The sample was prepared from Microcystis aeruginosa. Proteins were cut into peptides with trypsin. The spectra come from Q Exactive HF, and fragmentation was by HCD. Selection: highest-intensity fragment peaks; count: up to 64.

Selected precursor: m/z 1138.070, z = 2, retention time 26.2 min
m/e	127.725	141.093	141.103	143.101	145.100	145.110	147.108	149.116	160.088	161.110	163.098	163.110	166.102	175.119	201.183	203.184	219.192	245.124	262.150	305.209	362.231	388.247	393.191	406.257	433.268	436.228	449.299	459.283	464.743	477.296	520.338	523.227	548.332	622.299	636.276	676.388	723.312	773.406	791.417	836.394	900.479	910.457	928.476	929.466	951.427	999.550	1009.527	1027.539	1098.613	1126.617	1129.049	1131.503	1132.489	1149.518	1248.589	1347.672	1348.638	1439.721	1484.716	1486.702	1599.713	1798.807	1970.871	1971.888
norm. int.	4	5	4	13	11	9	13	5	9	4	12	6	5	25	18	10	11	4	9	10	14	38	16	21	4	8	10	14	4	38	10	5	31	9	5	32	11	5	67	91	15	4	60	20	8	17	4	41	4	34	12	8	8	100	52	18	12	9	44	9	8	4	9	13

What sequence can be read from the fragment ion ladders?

The precursor ion at m/z 1138.070 carries charge 2+, so its neutral mass is 2274.125 Da.

Here is the y series, read from the C-terminus and starting from water plus a proton (19.018):
y1 175.119: +156.101 = R
y2 262.150: +87.031 = S
y3 393.191: +131.041 = M
y5 636.276: +243.085 = a mass that would fit D + Q, or E + N, or G + W
y6 723.312: +87.036 = S
y7 836.394: +113.082 = L/I
y8 951.427: +115.033 = D
y10 1149.518: +198.091 = a mass that would fit P + T
y11 1248.589: +99.071 = V
y12 1347.672: +99.083 = V
y13 1484.716: +137.044 = H
What is left from the last y ion to MH+: 790.42 = residues left unassigned

For the b series, read from the N-terminus and start from a proton (1.007):
b1 406.257: +405.250 = T with the terminal +304.21
b2 477.296: +71.039 = A
b3 548.332: +71.036 = A
b4 676.388: +128.056 = Q
b5 791.417: +115.029 = D
b6 928.476: +137.059 = H
b7 1027.539: +99.063 = V
b8 1126.617: +99.078 = V

Combined: (itraq8)-TAAQDHVV[gap 198.091]DLS[gap 243.085]MSR. These steps give only the mass of each gap. Mass does not tell L from I, so L stands for either.

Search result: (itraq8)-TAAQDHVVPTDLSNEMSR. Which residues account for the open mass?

Gap 198.091 -> PT (198.100)
Gap 243.085 -> NE (243.086)
The whole peptide comes to 2274.122 Da, against 2274.125 measured.

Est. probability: 0.99
Fragment matches: y(10) = 1149.518, y(7) = 836.394, b(5) = 791.417, b(6) = 928.476, y(11) = 1248.589, y(13) = 1484.716, b(7) = 1027.539, b(2) = 477.296, b(8) = 1126.617, b(4) = 676.388, b(3) = 548.332, y(1) = 175.119, b(1) = 406.257, y(12) = 1347.672, a(7) = 999.550, y(3) = 393.191, a(6) = 900.479, b(2)-H2O = 459.283, p-H2O^2 = 1129.049, y(6) = 723.312, whole tag = 305.209, a(2) = 449.299, a(3) = 520.338, b(11) = 1439.721, y(2) = 262.150, y(10)-H2O = 1131.503, y(14) = 1599.713, y(8) = 951.427, y(10)-NH3 = 1132.489, b(5)-H2O = 773.406, y(5) = 636.276, a(8) = 1098.613, b(6)-H2O = 910.457, y(16) = 1798.807, b(7)-H2O = 1009.527, y(2)-NH3 = 245.124